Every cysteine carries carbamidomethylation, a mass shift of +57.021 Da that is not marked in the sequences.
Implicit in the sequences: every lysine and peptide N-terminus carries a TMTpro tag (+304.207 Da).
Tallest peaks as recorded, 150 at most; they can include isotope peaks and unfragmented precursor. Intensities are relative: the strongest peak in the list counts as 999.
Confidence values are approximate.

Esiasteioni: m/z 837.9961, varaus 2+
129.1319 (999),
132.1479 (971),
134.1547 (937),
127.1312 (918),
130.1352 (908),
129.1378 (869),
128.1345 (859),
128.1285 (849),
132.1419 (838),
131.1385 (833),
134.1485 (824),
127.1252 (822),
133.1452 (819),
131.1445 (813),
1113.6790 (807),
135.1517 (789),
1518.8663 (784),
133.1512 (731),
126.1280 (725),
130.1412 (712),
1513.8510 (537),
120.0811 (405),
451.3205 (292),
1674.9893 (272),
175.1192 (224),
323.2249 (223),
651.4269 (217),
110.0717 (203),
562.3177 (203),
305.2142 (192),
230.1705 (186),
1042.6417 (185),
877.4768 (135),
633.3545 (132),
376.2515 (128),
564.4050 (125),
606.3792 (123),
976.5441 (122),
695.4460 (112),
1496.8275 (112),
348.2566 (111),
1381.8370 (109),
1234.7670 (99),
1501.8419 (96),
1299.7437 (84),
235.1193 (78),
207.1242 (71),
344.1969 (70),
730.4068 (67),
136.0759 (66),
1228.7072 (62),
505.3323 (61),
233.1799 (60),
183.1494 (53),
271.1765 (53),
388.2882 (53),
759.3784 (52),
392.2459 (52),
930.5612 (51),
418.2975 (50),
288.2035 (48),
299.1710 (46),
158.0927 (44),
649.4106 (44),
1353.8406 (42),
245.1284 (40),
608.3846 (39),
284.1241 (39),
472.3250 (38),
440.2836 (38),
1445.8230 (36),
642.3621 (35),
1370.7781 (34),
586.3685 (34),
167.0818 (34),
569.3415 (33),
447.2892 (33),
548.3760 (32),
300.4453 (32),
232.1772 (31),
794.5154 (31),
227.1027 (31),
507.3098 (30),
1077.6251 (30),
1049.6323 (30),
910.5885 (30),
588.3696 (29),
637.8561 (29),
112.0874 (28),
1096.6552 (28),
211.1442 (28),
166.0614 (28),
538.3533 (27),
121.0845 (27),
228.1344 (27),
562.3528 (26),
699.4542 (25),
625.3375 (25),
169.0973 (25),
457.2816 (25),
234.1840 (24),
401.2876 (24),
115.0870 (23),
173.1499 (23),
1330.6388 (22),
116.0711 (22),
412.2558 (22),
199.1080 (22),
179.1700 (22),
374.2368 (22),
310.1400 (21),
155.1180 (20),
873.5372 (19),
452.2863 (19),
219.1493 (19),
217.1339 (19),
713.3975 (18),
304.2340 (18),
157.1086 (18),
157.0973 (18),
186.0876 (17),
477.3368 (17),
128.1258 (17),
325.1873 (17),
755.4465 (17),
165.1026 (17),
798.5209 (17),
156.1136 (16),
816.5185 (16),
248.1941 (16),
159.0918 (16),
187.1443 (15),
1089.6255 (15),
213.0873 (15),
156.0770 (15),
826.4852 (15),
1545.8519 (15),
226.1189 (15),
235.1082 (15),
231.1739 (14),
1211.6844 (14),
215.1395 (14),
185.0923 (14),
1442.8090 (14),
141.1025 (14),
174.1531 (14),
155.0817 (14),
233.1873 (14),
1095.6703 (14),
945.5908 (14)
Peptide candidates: {"AADAPFVINAIIR": 0.99}
Chemical formula: C71[13C]7H128N18[15N]2O20
Precursor mass error: -0.8 ppm
Matched intensity: 78%
Bonds covered: 12 of 12
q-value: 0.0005
Protein: Transmembrane protein 231 (TMEM231, Q9H6L2)
Protein positions: 238-250
Protein's organism: Homo sapiens
Measured neutral mass: 1673.978 Da
Residues the ladder does not order: none
Marked peaks:
y(1) 175.1192
y(2) 288.2035
y(3) 401.2876
y(4) 472.3250
y(5) 586.3685
y(6) 699.4542
y(7) 798.5209
y(8) 945.5908
y(9) 1042.6417
y(10) 1113.6790
y(11) 1228.7072
y(12) 1299.7437
b(1) 376.2515
b(2) 447.2892
b(3) 562.3177
b(4) 633.3545
b(5) 730.4068
b(6) 877.4768
b(7) 976.5441
b(8) 1089.6255
y(1)-H2O 157.1086
y(1)-NH3 158.0927
y(2)-NH3 271.1765
y(5)-NH3 569.3415
y(10)-NH3 1096.6552
y(11)-NH3 1211.6844
b(11)-NH3 1370.7781
a(1) 348.2566
parent 1674.9893
internal-DAP 284.1241
internal-INA 299.1710
internal-PFV 344.1969
internal-INAI 412.2558
internal-PFVI 457.2816
internal-PFVINA 642.3621
immonium R-NH3 112.0874
immonium F 120.0811
tag ion 305.2142
reporter 126.1280
reporter 127.1252
reporter 127.1312
reporter 128.1258
reporter 128.1285
reporter 128.1345
reporter 129.1319
reporter 129.1378
reporter 130.1352
reporter 130.1412
reporter 131.1385
reporter 131.1445
reporter 132.1419
reporter 132.1479
reporter 133.1452
reporter 133.1512
reporter 134.1485
reporter 134.1547
reporter 135.1517
immonium F isotope 121.0845

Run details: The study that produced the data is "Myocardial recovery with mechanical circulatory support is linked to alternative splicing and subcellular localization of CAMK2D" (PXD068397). organism=Homo sapiens. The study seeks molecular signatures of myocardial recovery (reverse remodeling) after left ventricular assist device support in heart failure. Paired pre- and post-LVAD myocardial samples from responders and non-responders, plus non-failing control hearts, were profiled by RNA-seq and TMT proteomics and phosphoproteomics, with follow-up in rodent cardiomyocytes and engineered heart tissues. The digestion used trypsin. MS/MS acquired on Q Exactive HF-X. Charge deconvolution was applied to those fragments whose charge was readable.